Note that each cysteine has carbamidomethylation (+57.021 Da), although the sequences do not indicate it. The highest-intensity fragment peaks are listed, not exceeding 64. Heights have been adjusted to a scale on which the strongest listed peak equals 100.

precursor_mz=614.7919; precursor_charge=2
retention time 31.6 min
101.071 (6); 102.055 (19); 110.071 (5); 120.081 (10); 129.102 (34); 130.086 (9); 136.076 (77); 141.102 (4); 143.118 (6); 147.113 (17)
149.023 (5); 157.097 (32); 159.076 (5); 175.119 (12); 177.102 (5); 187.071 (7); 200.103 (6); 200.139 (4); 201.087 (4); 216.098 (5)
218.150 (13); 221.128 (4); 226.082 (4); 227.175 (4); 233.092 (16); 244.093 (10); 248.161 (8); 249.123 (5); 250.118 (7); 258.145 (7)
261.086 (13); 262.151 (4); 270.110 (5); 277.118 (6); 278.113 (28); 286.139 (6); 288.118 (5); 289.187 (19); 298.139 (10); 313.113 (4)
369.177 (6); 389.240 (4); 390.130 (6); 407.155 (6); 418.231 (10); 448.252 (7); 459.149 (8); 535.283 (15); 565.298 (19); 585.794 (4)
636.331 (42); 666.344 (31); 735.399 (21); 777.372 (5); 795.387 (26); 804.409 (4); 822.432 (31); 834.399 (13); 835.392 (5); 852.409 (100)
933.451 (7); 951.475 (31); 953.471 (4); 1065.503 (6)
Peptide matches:
* YNESVTSSVSR | high, 99%
PTMs: none
Chemical formula: C50H81N15O21
Calculated mass: 1227.5731 Da
Share of listed intensity explained: 37%
Cleavages seen: 8 of 10
From protein: TPM domain-containing protein (D9Q98_001747, A0A9D4YZN1)
Taxon: Chlorella vulgaris
Observed mass: 1227.569 Da
Assigned peaks:
101.071 (6) <unknown>; 102.055 (19) <Imm-E>; 110.071 (5) <unknown>; 120.081 (10) <unknown>; 129.102 (34) <unknown>; 130.086 (9) <unknown>; 136.076 (77) <Imm-Y>; 141.102 (4) <unknown>; 143.118 (6) <unknown>; 147.113 (17) <unknown>
149.023 (5) <unknown>; 157.097 (32) <unknown>; 159.076 (5) <unknown>; 175.119 (12) <y1>; 177.102 (5) <unknown>; 187.071 (7) <unknown>; 200.103 (6) <unknown>; 200.139 (4) <unknown>; 201.087 (4) <unknown>; 216.098 (5) <unknown>
218.150 (13) <unknown>; 221.128 (4) <unknown>; 226.082 (4) <unknown>; 227.175 (4) <unknown>; 233.092 (16) <unknown>; 244.093 (10) <unknown>; 248.161 (8) <unknown>; 249.123 (5) <unknown>; 250.118 (7) <a2>; 258.145 (7) <unknown>
261.086 (13) <b2-NH3>; 262.151 (4) <y2>; 270.110 (5) <unknown>; 277.118 (6) <unknown>; 278.113 (28) <b2>; 286.139 (6) <unknown>; 288.118 (5) <unknown>; 289.187 (19) <unknown>; 298.139 (10) <unknown>; 313.113 (4) <unknown>
369.177 (6) <unknown>; 389.240 (4) <unknown>; 390.130 (6) <b3-NH3>; 407.155 (6) <b3>; 418.231 (10) <unknown>; 448.252 (7) <y4>; 459.149 (8) <unknown>; 535.283 (15) <y5>; 565.298 (19) <unknown>; 585.794 (4) <unknown>
636.331 (42) <y6>; 666.344 (31) <unknown>; 735.399 (21) <y7>; 777.372 (5) <unknown>; 795.387 (26) <unknown>; 804.409 (4) <unknown>; 822.432 (31) <y8>; 834.399 (13) <unknown>; 835.392 (5) <unknown>; 852.409 (100) <unknown>
933.451 (7) <unknown>; 951.475 (31) <y9>; 953.471 (4) <unknown>; 1065.503 (6) <unknown>

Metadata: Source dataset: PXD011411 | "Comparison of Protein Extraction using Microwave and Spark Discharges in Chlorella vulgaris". The biological source of the sample is Chlorella vulgaris. Recorded for this sample: material: whole cells; treatment: spark discharge; extract: pellet; time: directly processed. Protein digestion was performed with trypsin. The instrument in this experiment was Q Exactive; ions were fragmented by HCD.